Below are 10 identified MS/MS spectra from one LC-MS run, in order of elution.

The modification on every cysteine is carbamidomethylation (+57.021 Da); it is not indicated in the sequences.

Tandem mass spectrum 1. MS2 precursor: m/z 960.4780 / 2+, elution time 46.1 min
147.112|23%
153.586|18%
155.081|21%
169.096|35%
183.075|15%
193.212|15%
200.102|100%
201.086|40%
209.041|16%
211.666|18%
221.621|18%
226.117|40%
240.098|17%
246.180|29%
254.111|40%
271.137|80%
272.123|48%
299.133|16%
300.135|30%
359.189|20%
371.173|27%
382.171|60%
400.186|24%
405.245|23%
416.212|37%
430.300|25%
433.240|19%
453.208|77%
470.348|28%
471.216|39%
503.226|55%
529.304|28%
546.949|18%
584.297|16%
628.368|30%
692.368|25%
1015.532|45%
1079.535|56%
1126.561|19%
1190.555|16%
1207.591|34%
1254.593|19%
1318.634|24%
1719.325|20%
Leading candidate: EAAQALQQSTAQM[Oxidation]DALVK with an M+1 precursor - 99%
Theoretical neutral mass: 1917.9466 Da | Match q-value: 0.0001 | Order taken from the database: E1-A2, Q4-A5, S9-Q12, M13-D14, A15-L16
Explained peaks: 147.112 y1 | 183.075 b2-H2O | 200.102 internal AQ | 201.086 b2 | 246.180 y2 | 254.111 b3-H2O | 271.137 internal AAQ | 272.123 b3 | 382.171 b4-H2O | 430.300 y4 | 453.208 b5-H2O | 471.216 b5 | 584.297 b6 | 692.368 y6 | 1015.532 y10-CH4SO | 1079.535 y10 | 1190.555 y11-NH3 | 1207.591 y11 | 1318.634 y12-NH3

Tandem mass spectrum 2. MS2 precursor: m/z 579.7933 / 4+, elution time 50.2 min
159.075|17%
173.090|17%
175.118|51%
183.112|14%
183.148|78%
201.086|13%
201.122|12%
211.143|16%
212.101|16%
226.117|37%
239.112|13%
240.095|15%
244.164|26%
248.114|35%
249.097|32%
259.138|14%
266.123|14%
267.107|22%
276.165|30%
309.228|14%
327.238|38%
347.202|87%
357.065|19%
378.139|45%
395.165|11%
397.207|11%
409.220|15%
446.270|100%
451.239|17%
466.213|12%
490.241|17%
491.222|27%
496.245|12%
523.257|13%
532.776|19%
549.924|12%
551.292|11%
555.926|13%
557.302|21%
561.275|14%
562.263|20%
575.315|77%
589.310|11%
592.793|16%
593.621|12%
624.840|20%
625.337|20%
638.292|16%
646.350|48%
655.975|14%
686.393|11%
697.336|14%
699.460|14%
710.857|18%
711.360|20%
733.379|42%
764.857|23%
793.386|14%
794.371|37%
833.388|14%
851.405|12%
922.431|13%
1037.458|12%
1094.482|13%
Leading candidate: KVVPQPDHYLAN[Deamidated]GYSAEVATR - 90%
Theoretical neutral mass: 2315.1546 Da | Order taken from the database: K1-V3, P4-H8, N12-G13
Explained peaks: 159.075 internal SA | 173.090 internal AT | 175.118 y1 | 201.086 internal AE | 211.143 b2-NH3 | 226.117 internal PQ | 259.138 y2-NH3 | 276.165 y2 | 309.228 b3-H2O | 327.238 b3 | 347.202 y3 | 446.270 y4 | 451.239 b8 2+ | 532.776 b9 2+ | 557.302 y5-H2O | 575.315 y5 | 589.310 b10 2+ | 624.840 b11 2+ | 625.337 b11 2+ iso1 | 646.350 y6 | 710.857 b13 2+ | 711.360 b13 2+ iso1 | 733.379 y7

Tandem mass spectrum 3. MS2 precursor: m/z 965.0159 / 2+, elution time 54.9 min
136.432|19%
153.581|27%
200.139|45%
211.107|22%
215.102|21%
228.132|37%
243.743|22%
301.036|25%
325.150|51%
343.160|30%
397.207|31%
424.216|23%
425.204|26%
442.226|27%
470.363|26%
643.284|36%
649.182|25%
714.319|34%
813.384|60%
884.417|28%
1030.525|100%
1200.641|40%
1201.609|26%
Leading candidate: QVDVVSVAVPTSGHYAVAK with an M+2 precursor - 90%
Theoretical neutral mass: 1926.0211 Da | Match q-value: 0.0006 | Order taken from the database: Q1-V2, V5-V7, A8-V9, P10-K19
Explained peaks: 200.139 a2 | 211.107 b2-NH3 | 215.102 internal VD | 228.132 b2 | 325.150 b3-H2O | 343.160 b3 | 424.216 b4-H2O | 425.204 b4-NH3 | 442.226 b4 | 1030.525 y10 | 1200.641 y12

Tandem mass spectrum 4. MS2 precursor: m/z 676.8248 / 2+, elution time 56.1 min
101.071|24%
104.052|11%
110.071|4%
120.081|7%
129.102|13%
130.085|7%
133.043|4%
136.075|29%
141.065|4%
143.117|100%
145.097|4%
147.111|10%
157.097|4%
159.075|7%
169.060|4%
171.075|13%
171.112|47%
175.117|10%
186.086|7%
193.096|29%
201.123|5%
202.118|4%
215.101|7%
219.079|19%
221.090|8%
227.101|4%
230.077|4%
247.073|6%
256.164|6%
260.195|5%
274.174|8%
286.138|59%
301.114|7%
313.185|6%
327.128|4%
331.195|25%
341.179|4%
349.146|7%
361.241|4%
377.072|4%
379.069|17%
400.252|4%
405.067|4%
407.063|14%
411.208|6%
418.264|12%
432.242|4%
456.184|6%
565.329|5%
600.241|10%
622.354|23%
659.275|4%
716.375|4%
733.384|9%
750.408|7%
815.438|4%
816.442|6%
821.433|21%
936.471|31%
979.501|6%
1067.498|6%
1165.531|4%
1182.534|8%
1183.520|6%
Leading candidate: AVDMN[Deamidated]AQGFGTLK - 99%
Theoretical neutral mass: 1351.6442 Da | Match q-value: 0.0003 | Order taken from the database: A1-V2, N5-A6
Explained peaks: 101.071 immonium Q | 104.052 immonium M | 120.081 immonium F | 129.102 y1-H2O | 130.085 y1-NH3 | 141.065 internal GT-H2O | 143.117 a2 | 147.111 y1 | 159.075 internal GT | 171.112 b2 | 186.086 internal QG | 215.101 internal VD | 219.079 internal DM-CO | 247.073 internal DM | 260.195 y2 | 286.138 b3 | 361.241 y3 | 400.252 y4-H2O | 418.264 y4 | 565.329 y5 | 622.354 y6 | 733.384 y7-NH3 | 750.408 y7 | 936.471 y9 | 1182.534 y11

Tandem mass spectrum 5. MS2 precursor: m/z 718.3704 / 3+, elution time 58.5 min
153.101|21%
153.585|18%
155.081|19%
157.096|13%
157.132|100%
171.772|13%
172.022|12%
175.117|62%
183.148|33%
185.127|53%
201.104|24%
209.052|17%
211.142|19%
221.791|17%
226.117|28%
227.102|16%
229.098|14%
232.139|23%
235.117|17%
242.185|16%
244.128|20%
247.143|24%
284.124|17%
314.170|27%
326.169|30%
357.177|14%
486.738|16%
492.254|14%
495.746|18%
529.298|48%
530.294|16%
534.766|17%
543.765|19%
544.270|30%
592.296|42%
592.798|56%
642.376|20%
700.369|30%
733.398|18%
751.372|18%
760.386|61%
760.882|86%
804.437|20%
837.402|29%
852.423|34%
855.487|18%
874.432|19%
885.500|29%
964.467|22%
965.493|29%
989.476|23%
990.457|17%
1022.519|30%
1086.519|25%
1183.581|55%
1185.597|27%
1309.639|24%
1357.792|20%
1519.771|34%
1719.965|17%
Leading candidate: KLYPMPLDATGKDEVYVGR with an M+1 precursor - 99%
Theoretical neutral mass: 2151.1034 Da | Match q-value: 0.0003 | Order taken from the database: K1-L2, P4-M5, P6-L7, D8-T10, D13-V17
Explained peaks: 175.117 y1 | 232.139 y2 | 242.185 b2 | 326.169 internal PLD | 751.372 y14-H2O 2+ | 760.386 y14 2+ | 760.882 y14 2+ iso1 | 837.402 y7 | 874.432 y16 2+ | 965.493 y8 | 1022.519 y9 | 1309.639 y12 | 1519.771 y14

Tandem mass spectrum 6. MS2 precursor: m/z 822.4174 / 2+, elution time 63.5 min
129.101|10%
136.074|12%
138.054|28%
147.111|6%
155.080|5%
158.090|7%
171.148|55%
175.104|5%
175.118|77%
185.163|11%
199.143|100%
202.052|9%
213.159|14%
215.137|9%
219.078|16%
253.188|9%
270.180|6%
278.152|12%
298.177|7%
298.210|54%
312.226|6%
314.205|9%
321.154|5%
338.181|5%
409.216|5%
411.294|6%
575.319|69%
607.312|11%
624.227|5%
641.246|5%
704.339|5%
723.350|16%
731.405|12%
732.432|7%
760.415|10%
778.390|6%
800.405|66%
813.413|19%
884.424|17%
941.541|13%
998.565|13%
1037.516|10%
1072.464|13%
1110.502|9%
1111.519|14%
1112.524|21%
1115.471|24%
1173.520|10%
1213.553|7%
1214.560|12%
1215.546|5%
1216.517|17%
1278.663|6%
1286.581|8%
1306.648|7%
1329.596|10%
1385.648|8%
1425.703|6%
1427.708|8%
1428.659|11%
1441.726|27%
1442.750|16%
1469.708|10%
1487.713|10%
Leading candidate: VVVITPEYNPTAYR + a sodium ion in place of a proton (+21.982 Da) (site open) - 90%
Explained peaks: 136.074 immonium Y | 158.090 y1-NH3 | 171.148 a2 | 175.118 y1 | 185.163 internal VI-CO | 199.143 b2 | 213.159 internal VI | 215.137 internal IT | 298.210 b3 | 312.226 internal VVI | 314.205 internal VIT | 321.154 y2-NH3 | 338.181 y2 | 409.216 y3 | 411.294 b4 | 607.312 y5 | 704.339 y6-NH3 | 723.350 y12 2+ | 760.415 b7 | 813.413 prec-H2O 2+ | 884.424 y7 | 1037.516 b9 | 1115.471 y9-NH3 | 1215.546 y10-H2O | 1216.517 y10-NH3 | 1278.663 a12 | 1306.648 b12 | 1329.596 y11-NH3 | 1428.659 y12-NH3 | 1441.726 a13 | 1469.708 b13

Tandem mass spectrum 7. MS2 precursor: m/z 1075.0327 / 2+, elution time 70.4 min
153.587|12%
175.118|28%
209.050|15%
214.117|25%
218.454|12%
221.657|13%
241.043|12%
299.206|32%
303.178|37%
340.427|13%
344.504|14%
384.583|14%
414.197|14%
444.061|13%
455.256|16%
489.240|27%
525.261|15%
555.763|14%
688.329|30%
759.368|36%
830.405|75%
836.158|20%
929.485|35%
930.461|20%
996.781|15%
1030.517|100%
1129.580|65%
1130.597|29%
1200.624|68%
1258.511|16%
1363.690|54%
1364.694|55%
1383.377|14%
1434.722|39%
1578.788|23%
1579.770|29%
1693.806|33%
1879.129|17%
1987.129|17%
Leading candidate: GVGLQDGSAYAVTVAAAQGEQR with an M+1 precursor - 99%
Theoretical neutral mass: 2147.0607 Da | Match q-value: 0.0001 | Order taken from the database: G1-G3, L4-Q5, G7-S8, A17-Q18, G19-E20
Explained peaks: 175.118 y1 | 214.117 b3 | 303.178 y2 | 414.197 internal GLQD | 455.256 b5 | 489.240 y4 | 688.329 y6 | 759.368 y7 | 830.405 y8 | 929.485 y9 | 1030.517 y10 | 1129.580 y11 | 1200.624 y12 | 1363.690 y13 | 1364.694 y13 iso1 | 1434.722 y14 | 1578.788 y16 | 1693.806 y17

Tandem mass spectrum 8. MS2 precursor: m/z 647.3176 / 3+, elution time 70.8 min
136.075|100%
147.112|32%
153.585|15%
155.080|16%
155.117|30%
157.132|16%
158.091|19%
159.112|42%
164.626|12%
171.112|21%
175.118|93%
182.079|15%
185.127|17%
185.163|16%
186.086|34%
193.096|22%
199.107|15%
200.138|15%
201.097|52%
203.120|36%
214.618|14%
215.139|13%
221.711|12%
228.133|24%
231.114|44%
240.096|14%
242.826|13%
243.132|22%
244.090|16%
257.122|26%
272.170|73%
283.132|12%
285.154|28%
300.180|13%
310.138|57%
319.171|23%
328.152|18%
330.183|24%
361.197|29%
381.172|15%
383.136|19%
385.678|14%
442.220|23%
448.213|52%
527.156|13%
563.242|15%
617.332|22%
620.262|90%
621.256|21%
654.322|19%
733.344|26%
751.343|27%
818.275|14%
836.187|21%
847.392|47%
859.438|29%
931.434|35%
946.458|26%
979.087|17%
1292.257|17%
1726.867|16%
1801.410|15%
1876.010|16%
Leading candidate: VM[Oxidation]VINEYQVNLGDESGR with an M+1 precursor - 85%
Theoretical neutral mass: 1937.9153 Da | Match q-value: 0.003 | Order taken from the database: V1-Q8, S15-G16
Explained peaks: 136.075 immonium Y | 158.091 y1-NH3 | 175.118 y1 | 285.154 internal NLG | 319.171 y3 | 448.213 y4 | 563.242 y5 | 620.262 y6 | 733.344 y7 | 847.392 y8 | 946.458 y9

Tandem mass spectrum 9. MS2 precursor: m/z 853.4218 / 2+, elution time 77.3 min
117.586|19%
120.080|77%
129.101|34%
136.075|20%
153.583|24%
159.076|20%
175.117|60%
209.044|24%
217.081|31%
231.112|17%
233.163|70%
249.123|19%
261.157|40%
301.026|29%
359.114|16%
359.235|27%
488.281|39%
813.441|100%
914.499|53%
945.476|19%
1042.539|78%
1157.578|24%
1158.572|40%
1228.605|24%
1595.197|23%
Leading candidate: LFTDADGATPIDELAR with an M+1 precursor - 99%
Theoretical neutral mass: 1703.8366 Da | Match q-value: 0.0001 | Order taken from the database: L1-F2, T3-D4, G7-A8, P10-D12, L14-A15
Explained peaks: 120.080 immonium F | 175.117 y1 | 217.081 internal TD | 231.112 internal FT-H2O | 233.163 a2 | 249.123 internal FT | 261.157 b2 | 359.114 internal DADG | 359.235 y3 | 488.281 y4 | 813.441 y7 | 914.499 y8 | 1042.539 y10 | 1157.578 y11 | 1158.572 y11 iso1 | 1228.605 y12

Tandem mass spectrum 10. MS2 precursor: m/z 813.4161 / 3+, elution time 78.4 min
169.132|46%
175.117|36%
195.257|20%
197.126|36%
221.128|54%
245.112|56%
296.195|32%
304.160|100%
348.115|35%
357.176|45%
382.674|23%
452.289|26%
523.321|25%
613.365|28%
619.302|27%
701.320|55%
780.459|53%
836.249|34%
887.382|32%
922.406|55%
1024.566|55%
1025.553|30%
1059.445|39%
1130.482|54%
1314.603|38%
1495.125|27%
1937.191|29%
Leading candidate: RNTEEAWGDALAVPVVGVAEKPE with an M+1 precursor - 90%
Theoretical neutral mass: 2436.2285 Da | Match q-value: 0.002 | Order taken from the database: R1-A6, W7-D9, L11-A12, P14-K21, P22-E23
Explained peaks: 245.112 y2 | 296.195 internal VPV | 357.176 internal GDAL | 523.321 internal PVVGVA | 701.320 b6 | 1024.566 y10 | 1059.445 b9 | 1130.482 b10 | 1314.603 b12

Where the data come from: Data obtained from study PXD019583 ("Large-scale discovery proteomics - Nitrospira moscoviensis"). The sample analysed here came from Nitrospira moscoviensis. The peptides result from digestion with trypsin. Acquisition was done on Q Exactive.